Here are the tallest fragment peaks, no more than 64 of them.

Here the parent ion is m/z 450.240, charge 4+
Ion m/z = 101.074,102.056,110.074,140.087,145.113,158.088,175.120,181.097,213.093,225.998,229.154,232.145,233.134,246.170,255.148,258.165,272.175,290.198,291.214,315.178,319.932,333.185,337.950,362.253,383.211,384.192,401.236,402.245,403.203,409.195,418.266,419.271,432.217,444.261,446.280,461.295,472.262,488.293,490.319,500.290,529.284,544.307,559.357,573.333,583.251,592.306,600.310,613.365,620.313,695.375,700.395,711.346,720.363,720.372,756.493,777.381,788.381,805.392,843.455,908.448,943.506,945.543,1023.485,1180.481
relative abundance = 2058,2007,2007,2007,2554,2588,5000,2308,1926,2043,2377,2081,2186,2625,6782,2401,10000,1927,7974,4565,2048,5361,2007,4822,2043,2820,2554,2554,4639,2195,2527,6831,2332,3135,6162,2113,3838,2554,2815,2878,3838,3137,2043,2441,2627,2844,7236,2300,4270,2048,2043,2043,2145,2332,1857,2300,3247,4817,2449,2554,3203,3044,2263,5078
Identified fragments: y1 +R = 175.120, y2 +P = 272.175, y4 +QE = 529.284, y5 +A = 600.310, y10 2+ = 620.313, b1 +(+144.10)-S = 232.145, b2 +T = 333.185, b3 +I = 446.280, b4 +L = 559.357, y2-NH3 = 255.148, y3-H2O = 383.211, y3-NH3 = 384.192, y6-NH3 = 711.346, b2-H2O = 315.178, E immonium = 102.056
Best match: (+144.10)-STILEREPQAQEPR, high, 99%
Modified residues: an iTRAQ 4-plex tag on the N-terminus
Theoretical neutral mass: 1796.9503 Da
Intensity explained: 32%
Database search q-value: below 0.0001
Source protein: ATP-dependent Clp protease adapter protein ClpS (clpS, A0A2W1KTF3)
Neutral mass: 1796.931 Da

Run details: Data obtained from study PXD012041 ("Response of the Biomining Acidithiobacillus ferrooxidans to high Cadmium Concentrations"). Sampled organism(s): Acidithiobacillus ferrooxidans ATCC 53993. Experimental condition: strain: ATCC 53993; material: cells; itraq mix: control (114), adapted to 100 mM CdSO4 (115), 60 min shock in 75 mM CdSO4 (116). Cleavage enzyme: trypsin. Measured on TripleTOF 5600.